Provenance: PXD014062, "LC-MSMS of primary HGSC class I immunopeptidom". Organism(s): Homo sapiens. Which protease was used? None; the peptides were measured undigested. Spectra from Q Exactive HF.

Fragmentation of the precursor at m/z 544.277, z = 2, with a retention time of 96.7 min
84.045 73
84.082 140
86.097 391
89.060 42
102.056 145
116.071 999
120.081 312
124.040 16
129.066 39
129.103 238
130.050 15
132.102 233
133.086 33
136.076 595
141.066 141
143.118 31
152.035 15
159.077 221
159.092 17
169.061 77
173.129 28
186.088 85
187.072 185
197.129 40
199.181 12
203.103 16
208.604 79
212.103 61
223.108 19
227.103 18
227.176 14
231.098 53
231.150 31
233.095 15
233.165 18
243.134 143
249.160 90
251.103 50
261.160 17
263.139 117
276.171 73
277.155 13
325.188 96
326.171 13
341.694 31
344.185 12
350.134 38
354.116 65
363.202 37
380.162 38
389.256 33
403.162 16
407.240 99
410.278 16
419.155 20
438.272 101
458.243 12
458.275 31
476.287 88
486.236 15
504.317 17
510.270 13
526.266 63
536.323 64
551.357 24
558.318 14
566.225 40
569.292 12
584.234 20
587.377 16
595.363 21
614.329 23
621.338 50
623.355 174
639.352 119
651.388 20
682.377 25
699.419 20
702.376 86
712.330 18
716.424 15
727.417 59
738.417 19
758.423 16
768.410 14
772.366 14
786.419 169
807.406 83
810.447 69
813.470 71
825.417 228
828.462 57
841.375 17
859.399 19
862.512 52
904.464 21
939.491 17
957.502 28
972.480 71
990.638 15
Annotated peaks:
- y1 +P, 116.071
- y2 +F, 263.139
- y4 +KI, 504.317
- y5 +F, 651.388
- y6 +S, 738.417
- b2 +GE, 187.072
- b3 +Y, 350.134
- b5 +SF, 584.234
- b6 +K, 712.330
- b7 +I, 825.417
- b8 +F, 972.480
- b2-H2O, 169.061
- b4-H2O, 419.155
- b5-H2O, 566.225
- b7-H2O, 807.406
- a2, 159.077
- int(YS-CO), 223.108
- int(IF-CO), 233.165
- int(YS), 251.103
- int(IF), 261.160
- int(FK), 276.171
- int(SFK), 363.202
- int(FKI), 389.256
- int(SFKI), 476.287
- int(YSFK), 526.266
- int(FKIF), 536.323
- immonium E-H2O, 84.045
- immonium K-NH3, 84.082
- immonium L/I, 86.097
- immonium E, 102.056
- immonium F, 120.081
- immonium Y, 136.076
Suggested sequence: GEYSFKIFP (confidence 0.99)
Modified residues: none
Chemical formula: C54H74N10O14
Theoretical neutral mass: 1086.5386 Da
Share of listed intensity explained: 56%
Cleavages seen: 7 of 8
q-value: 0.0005
From protein: Endoglin (ENG, P17813)
Location: 275-283
Precursor neutral mass: 1086.539 Da
Residues whose order the peaks leave open: G1-E2